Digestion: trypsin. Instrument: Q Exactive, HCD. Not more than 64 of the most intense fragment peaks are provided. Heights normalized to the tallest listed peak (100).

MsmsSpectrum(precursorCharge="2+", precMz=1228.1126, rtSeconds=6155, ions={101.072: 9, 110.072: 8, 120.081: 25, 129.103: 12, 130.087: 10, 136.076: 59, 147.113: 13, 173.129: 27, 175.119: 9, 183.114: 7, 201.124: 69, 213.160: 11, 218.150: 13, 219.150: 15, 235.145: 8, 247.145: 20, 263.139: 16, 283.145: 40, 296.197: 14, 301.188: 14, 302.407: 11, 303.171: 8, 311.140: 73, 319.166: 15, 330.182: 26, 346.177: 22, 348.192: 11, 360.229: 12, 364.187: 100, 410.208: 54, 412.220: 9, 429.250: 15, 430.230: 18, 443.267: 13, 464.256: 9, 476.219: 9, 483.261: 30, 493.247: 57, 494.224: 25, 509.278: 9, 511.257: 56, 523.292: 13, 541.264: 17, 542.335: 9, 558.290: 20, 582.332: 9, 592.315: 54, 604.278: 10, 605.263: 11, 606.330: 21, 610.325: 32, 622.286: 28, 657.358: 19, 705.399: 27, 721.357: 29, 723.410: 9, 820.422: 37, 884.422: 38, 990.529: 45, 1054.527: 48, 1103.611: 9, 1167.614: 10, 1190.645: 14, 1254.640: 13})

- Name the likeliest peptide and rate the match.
  TVYFVLFDSESIGIYVQEM(+15.99)AK (very high, 99%)

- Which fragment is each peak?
  imm(Q)	101.07
imm(F)	120.08
y1-H2O	129.10
y1-NH3	130.09
imm(Y)	136.08
y1	147.11
a2	173.13
b2-H2O	183.11
b2	201.12
internal VL	213.16
y2	218.15
internal FV-CO	219.15
internal VY-CO	235.15
internal FV	247.15
internal VY	263.14
internal YF-CO	283.15
y3-CH4SO	301.19
internal YF	311.14
b3-H2O	346.18
internal FVL	360.23
b3	364.19
internal VYF	410.21
y4-CH4SO	430.23
y4-H2O	476.22
a4	483.26
b4-H2O	493.25
y4	494.22
internal VYFV	509.28
b4	511.26
internal YFVL	523.29
y5-CH4SO	558.29
a5	582.33
b5-H2O	592.32
y5-H2O	604.28
y5-NH3	605.26
b5	610.33
y5	622.29
y6-CH4SO	657.36
b6-H2O	705.40
y6	721.36
b6	723.41
y7-CH4SO	820.42
y7	884.42
y9-CH4SO	990.53
y9	1054.53
y10-CH4SO	1103.61
y10	1167.61
y11-CH4SO	1190.65
y11	1254.64

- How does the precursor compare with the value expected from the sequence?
  Expected m/z 1228.1087; deviation +3.2 ppm.

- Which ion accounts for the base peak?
  Ion: b3. m/z: 364.187. Corresponds to the first 3 residues (TVY), charge 1+.

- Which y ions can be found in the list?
  y1, y2, y4, y5, y6, y7, y9, y10 and y11.

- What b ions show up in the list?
  b2, b3, b4, b5 and b6.